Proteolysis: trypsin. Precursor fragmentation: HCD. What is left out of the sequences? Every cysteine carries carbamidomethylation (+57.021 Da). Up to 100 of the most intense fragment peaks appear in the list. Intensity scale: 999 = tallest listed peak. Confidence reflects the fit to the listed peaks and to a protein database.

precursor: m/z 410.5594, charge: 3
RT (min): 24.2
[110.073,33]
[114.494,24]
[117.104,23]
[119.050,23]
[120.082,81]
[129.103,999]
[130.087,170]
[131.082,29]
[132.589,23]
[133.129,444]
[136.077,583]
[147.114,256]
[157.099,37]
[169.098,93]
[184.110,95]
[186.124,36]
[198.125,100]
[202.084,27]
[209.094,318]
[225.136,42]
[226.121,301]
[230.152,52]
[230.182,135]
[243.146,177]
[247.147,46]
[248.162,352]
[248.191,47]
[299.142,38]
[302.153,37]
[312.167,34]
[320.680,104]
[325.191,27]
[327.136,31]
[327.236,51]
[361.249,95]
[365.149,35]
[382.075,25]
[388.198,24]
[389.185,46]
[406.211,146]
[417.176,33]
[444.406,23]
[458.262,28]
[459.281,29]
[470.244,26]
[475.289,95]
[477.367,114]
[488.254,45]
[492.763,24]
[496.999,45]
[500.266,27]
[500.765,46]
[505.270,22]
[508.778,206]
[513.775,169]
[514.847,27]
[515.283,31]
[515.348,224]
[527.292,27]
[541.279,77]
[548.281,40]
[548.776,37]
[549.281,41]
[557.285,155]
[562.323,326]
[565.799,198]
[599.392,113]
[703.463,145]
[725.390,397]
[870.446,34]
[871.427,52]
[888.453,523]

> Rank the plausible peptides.
#1 VNKYYSNLTK (prob. 0.99)

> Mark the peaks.
129.10 (y1-18), 130.09 (y1-17), 136.08 (Y immonium), 147.11 (y1), 186.12 (a2), 202.08 (internal-SN), 230.15 (y2-18), 243.15 (internal-NK), 248.16 (y2), 299.14 (internal-YY-28), 325.19 (b3-17), 327.14 (internal-YY), 361.25 (y3), 365.15 (internal-YSN), 406.21 (internal-NKY), 458.26 (y4-17), 475.29 (y4), 488.25 (b4-17), 500.27 (y8-17^2+), 508.78 (y8^2+), 557.29 (y9-17^2+), 562.32 (y5), 565.80 (y9^2+), 725.39 (y6), 870.45 (y7-18), 871.43 (y7-17), 888.45 (y7)

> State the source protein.
Eukaryotic elongation factor 2 kinase (EEF2K, O00418), residues 56 to 65.